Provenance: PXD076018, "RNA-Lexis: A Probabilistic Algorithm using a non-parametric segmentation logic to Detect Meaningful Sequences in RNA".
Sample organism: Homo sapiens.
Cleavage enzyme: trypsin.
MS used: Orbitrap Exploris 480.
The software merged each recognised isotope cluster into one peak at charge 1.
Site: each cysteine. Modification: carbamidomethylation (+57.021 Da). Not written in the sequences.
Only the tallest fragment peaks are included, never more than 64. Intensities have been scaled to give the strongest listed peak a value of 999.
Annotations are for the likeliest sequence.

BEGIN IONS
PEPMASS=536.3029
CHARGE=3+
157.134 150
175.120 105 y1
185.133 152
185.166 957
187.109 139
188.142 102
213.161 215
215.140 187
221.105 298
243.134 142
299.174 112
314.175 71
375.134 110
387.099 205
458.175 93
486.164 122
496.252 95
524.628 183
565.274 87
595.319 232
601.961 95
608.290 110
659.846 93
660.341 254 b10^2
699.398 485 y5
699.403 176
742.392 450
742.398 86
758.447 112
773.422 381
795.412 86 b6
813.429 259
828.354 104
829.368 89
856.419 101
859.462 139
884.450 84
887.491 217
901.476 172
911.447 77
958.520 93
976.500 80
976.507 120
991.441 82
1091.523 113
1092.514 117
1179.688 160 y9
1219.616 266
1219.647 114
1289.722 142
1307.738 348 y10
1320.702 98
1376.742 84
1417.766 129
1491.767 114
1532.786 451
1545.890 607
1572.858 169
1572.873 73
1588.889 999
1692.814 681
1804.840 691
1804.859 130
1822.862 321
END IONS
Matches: {"(+43.01)-QKQNRPIPQWIR": "25%", "QK(+43.01)QNRPIPQWIR": "10%"}
These differ only in where the modification sits.